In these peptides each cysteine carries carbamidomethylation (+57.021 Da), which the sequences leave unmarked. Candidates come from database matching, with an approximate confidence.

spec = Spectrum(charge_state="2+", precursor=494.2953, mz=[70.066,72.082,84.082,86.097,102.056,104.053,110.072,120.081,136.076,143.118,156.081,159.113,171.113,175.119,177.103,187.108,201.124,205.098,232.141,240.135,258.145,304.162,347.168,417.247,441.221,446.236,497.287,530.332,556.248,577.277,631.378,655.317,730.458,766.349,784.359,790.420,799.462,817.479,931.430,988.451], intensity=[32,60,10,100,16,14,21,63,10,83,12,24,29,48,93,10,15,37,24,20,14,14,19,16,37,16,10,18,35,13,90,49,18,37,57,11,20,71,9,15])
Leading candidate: GLSVTLLER [99%]
Elemental formula: C43H78N12O14 | Bond coverage: 7 of 8 | Neutral mass: 986.576 Da | Order taken from the database: G1-L2
Marked peaks: {"y1": 175.12, "y2": 304.16, "y3": 417.25, "y4": 530.33, "y5": 631.38, "y7": 817.48, "b2": 171.11, "b3": 258.15, "y7-H2O": 799.46, "b3-H2O": 240.14, "a2": 143.12, "internal SV-CO": 159.11, "internal SV": 187.11, "internal LS": 201.12, "imm(V)": 72.08, "imm(L/I)": 86.10, "imm(E)": 102.06}

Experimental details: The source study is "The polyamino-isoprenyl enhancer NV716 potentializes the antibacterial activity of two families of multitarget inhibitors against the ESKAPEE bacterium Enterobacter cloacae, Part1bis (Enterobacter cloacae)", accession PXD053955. Sampled organism(s): Enterobacter cloacae. Sample conditions: strain: ATCC 23355; material: cell lysate; extract: streptavidin enrichment of click-labelled proteins. Proteolytic enzyme: trypsin. Acquired on Q Exactive Plus. Note that fragments of known charge are reported as if singly charged.